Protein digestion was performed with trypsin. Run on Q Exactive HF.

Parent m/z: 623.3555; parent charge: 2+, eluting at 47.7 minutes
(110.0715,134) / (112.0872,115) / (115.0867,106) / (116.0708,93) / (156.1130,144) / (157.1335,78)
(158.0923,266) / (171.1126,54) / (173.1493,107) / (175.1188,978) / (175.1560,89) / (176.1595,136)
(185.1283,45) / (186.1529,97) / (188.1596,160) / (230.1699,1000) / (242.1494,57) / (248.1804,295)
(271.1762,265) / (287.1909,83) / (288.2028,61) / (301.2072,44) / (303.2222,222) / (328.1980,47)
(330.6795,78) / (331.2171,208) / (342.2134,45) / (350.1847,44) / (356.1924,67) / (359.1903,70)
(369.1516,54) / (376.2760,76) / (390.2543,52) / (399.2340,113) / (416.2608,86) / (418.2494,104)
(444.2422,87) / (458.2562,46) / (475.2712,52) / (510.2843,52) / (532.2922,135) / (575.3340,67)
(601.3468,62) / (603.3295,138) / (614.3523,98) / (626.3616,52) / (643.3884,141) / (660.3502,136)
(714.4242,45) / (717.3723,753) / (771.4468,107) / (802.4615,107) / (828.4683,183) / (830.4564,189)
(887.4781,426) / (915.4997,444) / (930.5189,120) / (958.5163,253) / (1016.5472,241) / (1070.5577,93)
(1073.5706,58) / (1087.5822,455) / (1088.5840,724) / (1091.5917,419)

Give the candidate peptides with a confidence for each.
[TMT6plex]-TSGGAGGLGALR
Confidence: 99%

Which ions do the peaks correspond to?
175.12 y_1, 288.20 y_2, 416.26 y_4, 643.39 y_7, 714.42 y_8, 771.45 y_9, 828.47 y_10, 915.50 y_11, 458.26 y_11²⁺, 331.22 b_1, 418.25 b_2, 475.27 b_3, 532.29 b_4, 603.33 b_5, 660.35 b_6, 717.37 b_7, 830.46 b_8, 887.48 b_9, 958.52 b_10, 158.09 y_1-NH3, 271.18 y_2-NH3, 342.21 y_3-NH3, 399.23 y_4-NH3, 626.36 y_7-NH3, 303.22 a_1, 390.25 a_2, 575.33 a_5, 802.46 a_8, 930.52 a_10, 614.35 p-H2O²⁺, 157.13 internal-AL-CO, 171.11 internal-GL, 185.13 internal-AL, 242.15 internal-LGA, 112.09 immonium R-NH3, 230.17 whole tag

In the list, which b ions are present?
b1, b2, b3, b4, b5, b6, b7, b8, b9 and b10.

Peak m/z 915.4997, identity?
The peak at m/z 915.4997 is y_11: the last 11 residues (SGGAGGLGALR), charge 1+.